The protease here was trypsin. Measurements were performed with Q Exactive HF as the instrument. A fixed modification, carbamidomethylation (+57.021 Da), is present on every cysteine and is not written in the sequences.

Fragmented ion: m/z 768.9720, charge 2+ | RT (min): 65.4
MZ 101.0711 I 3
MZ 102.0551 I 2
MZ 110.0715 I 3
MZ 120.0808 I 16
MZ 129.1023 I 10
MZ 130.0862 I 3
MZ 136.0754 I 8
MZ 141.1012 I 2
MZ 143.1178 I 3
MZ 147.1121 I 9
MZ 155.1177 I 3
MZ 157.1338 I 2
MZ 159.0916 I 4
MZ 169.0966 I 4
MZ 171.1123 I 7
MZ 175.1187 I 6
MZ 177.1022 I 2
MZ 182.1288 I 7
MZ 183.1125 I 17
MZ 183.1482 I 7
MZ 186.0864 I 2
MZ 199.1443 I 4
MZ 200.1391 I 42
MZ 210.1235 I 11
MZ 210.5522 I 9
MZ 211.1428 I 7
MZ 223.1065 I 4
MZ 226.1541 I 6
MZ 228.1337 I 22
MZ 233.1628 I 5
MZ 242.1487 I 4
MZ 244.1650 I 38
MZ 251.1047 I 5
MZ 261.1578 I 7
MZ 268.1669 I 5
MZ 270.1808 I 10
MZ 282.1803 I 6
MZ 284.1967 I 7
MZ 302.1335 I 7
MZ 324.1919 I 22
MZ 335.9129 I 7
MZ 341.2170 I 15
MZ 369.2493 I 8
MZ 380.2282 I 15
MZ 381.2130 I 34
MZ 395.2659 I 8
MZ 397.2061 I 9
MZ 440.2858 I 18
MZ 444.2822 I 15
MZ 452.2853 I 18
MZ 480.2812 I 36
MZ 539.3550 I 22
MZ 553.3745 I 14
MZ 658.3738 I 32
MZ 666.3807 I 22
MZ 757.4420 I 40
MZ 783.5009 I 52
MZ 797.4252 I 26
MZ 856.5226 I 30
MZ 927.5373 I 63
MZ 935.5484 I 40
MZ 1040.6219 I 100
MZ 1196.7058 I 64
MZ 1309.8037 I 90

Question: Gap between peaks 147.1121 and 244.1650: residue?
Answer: Observed 97.0529, residue mass 97.0528, matched to proline (P).

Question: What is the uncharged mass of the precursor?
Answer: Using (m/z − 1.00728) × 2, the mass is 1535.929 Da.

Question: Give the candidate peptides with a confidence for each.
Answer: QVLGVLAVVVDSLPK
Match probability: 0.99

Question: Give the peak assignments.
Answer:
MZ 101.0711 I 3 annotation a1
MZ 102.0551 I 2 annotation ?
MZ 110.0715 I 3 annotation ?
MZ 120.0808 I 16 annotation ?
MZ 129.1023 I 10 annotation y1-18
MZ 130.0862 I 3 annotation y1-17
MZ 136.0754 I 8 annotation ?
MZ 141.1012 I 2 annotation ?
MZ 143.1178 I 3 annotation int. LG-28
MZ 147.1121 I 9 annotation y1
MZ 155.1177 I 3 annotation ?
MZ 157.1338 I 2 annotation ?
MZ 159.0916 I 4 annotation ?
MZ 169.0966 I 4 annotation ?
MZ 171.1123 I 7 annotation int. LG
MZ 175.1187 I 6 annotation ?
MZ 177.1022 I 2 annotation ?
MZ 182.1288 I 7 annotation ?
MZ 183.1125 I 17 annotation ?
MZ 183.1482 I 7 annotation int. LP-28
MZ 186.0864 I 2 annotation ?
MZ 199.1443 I 4 annotation int. VV
MZ 200.1391 I 42 annotation a2
MZ 210.1235 I 11 annotation b2-18
MZ 210.5522 I 9 annotation ?
MZ 211.1428 I 7 annotation int. LP
MZ 223.1065 I 4 annotation ?
MZ 226.1541 I 6 annotation y2-18
MZ 228.1337 I 22 annotation b2
MZ 233.1628 I 5 annotation ?
MZ 242.1487 I 4 annotation ?
MZ 244.1650 I 38 annotation y2
MZ 251.1047 I 5 annotation ?
MZ 261.1578 I 7 annotation ?
MZ 268.1669 I 5 annotation ?
MZ 270.1808 I 10 annotation int. VLG
MZ 282.1803 I 6 annotation ?
MZ 284.1967 I 7 annotation int. VLA
MZ 302.1335 I 7 annotation int. VDS
MZ 324.1919 I 22 annotation b3-17
MZ 335.9129 I 7 annotation ?
MZ 341.2170 I 15 annotation b3
MZ 369.2493 I 8 annotation int. VLGV
MZ 380.2282 I 15 annotation b4-18
MZ 381.2130 I 34 annotation b4-17
MZ 395.2659 I 8 annotation ?
MZ 397.2061 I 9 annotation ?
MZ 440.2858 I 18 annotation ?
MZ 444.2822 I 15 annotation y4
MZ 452.2853 I 18 annotation ?
MZ 480.2812 I 36 annotation b5-17
MZ 539.3550 I 22 annotation ?
MZ 553.3745 I 14 annotation ?
MZ 658.3738 I 32 annotation y6
MZ 666.3807 I 22 annotation ?
MZ 757.4420 I 40 annotation y7
MZ 783.5009 I 52 annotation ?
MZ 797.4252 I 26 annotation ?
MZ 856.5226 I 30 annotation ?
MZ 927.5373 I 63 annotation y9
MZ 935.5484 I 40 annotation ?
MZ 1040.6219 I 100 annotation y10
MZ 1196.7058 I 64 annotation y12
MZ 1309.8037 I 90 annotation y13

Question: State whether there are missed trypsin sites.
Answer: Missed cleavages: none.

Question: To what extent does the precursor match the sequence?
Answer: The calculated m/z equals 768.9716; accordingly, the error equals +0.5 ppm.

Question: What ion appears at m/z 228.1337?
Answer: m/z 228.1337 is identified as b2, representing the first 2 residues (QV), charge 1+.

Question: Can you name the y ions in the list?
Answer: y1, y2, y4, y6, y7, y9, y10, y12 and y13.